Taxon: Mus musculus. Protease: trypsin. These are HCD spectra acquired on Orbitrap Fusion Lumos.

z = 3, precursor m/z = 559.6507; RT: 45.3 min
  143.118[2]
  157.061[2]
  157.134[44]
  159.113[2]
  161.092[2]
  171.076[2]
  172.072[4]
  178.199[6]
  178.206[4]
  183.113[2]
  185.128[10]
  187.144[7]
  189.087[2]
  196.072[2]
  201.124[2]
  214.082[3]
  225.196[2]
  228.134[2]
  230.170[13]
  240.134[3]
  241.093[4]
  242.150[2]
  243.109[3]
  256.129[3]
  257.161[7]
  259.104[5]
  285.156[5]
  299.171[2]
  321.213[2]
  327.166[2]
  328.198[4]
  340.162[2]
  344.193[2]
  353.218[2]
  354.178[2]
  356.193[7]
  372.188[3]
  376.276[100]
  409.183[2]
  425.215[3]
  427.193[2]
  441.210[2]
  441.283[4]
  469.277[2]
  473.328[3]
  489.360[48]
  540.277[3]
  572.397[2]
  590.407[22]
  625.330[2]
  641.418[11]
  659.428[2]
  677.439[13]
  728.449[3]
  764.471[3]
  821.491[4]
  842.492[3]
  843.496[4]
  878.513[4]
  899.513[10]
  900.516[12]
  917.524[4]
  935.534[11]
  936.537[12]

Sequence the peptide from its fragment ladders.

Precursor: m/z 559.6507; charge: 3+; neutral mass: 1675.930 Da.

Reading from the C-terminal end, the y series starts at water plus a proton (19.018):
y1 376.276: +357.258 = K(+229.16)
y2 489.360: +113.084 = L/I
y3 590.407: +101.047 = T
y4 677.439: +87.032 = S
y5 764.471: +87.032 = S
y6 821.491: +57.020 = G
y7 878.513: +57.022 = G
y8 935.534: +57.021 = G
Going from the last y ion to the whole peptide (MH+): 741.40 = a stretch of undetermined residues

b series (read from the N-terminus; start 1.007, a proton):
b2 185.128: +184.121 = possibly A + L/I
b3 242.150: +57.022 = G
b4 299.171: +57.021 = G
b5 356.193: +57.022 = G
b6 469.277: +113.084 = L/I

Joining the ladders at b 469.277 and y 935.534: 273.13 = possibly C(+57.02) + L/I

From these steps alone: (184.121 Da)GGGL(273.13 Da)GGGSSTLK[TMT6plex]. L is written for L/I.

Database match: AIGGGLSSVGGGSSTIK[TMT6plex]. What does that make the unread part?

184.121 Da is AI, whose residues add up to 184.121.
273.13 Da is SSV, whose residues add up to 273.132.
Its calculated mass is 1675.931 Da, and the precursor gives 1675.930.

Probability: 99%
Identified fragments: 376.276 -> y1 | 489.360 -> y2 | 590.407 -> y3 | 677.439 -> y4 | 764.471 -> y5 | 821.491 -> y6 | 878.513 -> y7 | 935.534 -> y8 | 185.128 -> b2 | 242.150 -> b3 | 299.171 -> b4 | 356.193 -> b5 | 469.277 -> b6 | 572.397 -> y3-H2O | 659.428 -> y4-H2O | 917.524 -> y8-H2O | 625.330 -> b8-H2O | 157.134 -> a2 | 328.198 -> a5 | 441.283 -> a6 | 161.092 -> int. ST-CO | 171.076 -> int. ST-H2O | 172.072 -> int. GGG | 183.113 -> int. LS-H2O | 189.087 -> int. ST | 201.124 -> int. LS | 228.134 -> int. IGG | 259.104 -> int. GGGS | 285.156 -> int. IGGG | 230.170 -> whole tag | 936.537 -> y8 13C